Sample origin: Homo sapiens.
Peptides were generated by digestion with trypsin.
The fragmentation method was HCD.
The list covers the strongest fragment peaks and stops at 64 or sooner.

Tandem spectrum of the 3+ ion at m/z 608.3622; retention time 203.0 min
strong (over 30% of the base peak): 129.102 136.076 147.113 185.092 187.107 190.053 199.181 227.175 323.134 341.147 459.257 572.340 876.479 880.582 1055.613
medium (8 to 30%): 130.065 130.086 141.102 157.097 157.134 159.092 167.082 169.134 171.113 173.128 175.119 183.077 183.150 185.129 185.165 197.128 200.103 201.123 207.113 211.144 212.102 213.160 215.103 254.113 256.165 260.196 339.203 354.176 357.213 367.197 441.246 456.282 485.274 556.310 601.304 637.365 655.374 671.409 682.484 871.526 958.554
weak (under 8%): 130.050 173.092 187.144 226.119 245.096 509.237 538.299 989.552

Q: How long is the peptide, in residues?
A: Residues: 18.

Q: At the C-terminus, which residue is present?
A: Residue: lysine (K).

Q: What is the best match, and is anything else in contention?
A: AQTALAVIPSSIVLPSQK
Confidence: 99%

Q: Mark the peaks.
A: 459.26 is y4+ | 147.11 is y1+ | 1055.61 is y10+ | 572.34 is y5+ | 129.10 is y1-H2O+ | 671.41 is y6+ | 357.21 is internal TALA | 130.09 is y1-NH3+ | 200.10 is b2+ | 655.37 is b7+ | 183.08 is b2-NH3+ | 556.31 is b6+ | 958.55 is y9+ | 256.17 is internal ALA | 637.37 is b7-H2O+ | 871.53 is y8+ | 354.18 is b4-H2O+ | 441.25 is y4-H2O+ | 485.27 is b5+ | 173.09 is y3-NH3++ | 538.30 is b6-H2O+

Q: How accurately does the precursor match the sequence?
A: The theoretical value, m/z 608.3594, yields a relative error of +4.6 ppm.

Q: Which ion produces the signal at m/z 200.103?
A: The ion at m/z 200.103 is b2+, corresponding to the first 2 residues (AQ), charge 1+.